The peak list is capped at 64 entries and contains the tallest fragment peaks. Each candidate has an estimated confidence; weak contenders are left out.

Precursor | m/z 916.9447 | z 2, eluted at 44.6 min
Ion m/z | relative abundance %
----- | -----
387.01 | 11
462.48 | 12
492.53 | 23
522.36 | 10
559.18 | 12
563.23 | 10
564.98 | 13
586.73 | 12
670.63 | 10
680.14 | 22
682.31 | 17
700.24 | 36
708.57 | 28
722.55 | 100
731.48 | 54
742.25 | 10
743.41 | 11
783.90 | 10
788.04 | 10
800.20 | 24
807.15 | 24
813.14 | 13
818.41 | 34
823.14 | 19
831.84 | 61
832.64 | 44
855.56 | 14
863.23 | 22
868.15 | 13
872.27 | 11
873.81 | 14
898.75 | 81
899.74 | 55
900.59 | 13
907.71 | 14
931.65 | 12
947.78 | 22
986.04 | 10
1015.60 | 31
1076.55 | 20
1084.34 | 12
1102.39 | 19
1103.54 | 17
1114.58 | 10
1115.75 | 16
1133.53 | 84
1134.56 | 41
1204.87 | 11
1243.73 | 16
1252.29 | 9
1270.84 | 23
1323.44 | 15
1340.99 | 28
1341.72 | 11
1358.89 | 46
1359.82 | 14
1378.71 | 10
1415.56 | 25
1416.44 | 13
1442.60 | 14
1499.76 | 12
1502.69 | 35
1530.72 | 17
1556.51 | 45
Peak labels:
m/z 492.53: y4
m/z 563.23: y5
m/z 680.14: y14²⁺
m/z 682.31: b8-H2O
m/z 700.24: b8
m/z 708.57: y15²⁺
m/z 731.48: y7
m/z 818.41: y8
m/z 831.84: y17²⁺
m/z 1015.60: b11
m/z 1076.55: y10
m/z 1084.34: b12-H2O
m/z 1102.39: b12
m/z 1133.53: y11
m/z 1134.56: y11 13C
m/z 1204.87: y12
m/z 1243.73: y13-H2O
m/z 1323.44: b15-H2O
m/z 1341.72: b15 or y14-NH3
m/z 1358.89: y14
m/z 1359.82: y14 13C
m/z 1415.56: y15
m/z 1416.44: y15 13C
m/z 1442.60: b16
m/z 1502.69: y16
ID: GLC(cam)SGPGAGEESPAATLPR(+6)
Est. probability: 99%
Mass error: -4.4 ppm
Explained intensity: 46%
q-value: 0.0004
Measured neutral mass: 1831.875 Da
Residues the ladder does not order: G1-L2, P6-G7, P13-A14, L17-R19

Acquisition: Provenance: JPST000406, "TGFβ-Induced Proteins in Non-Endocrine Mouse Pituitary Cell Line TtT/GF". Taxon: Mus musculus. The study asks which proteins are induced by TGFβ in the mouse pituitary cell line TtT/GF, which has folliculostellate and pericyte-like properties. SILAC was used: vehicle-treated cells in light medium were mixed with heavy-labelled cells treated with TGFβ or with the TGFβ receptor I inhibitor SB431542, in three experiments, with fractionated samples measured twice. Sample conditions: strain: TtT/GF; material: cultured cells; silac mix: vehicle (light) and TGFβ (heavy); fraction: fraction 4. enzyme=trypsin. Measurements were performed with LTQ Orbitrap as the instrument. Expect fragment mass errors of up to 0.5 m/z.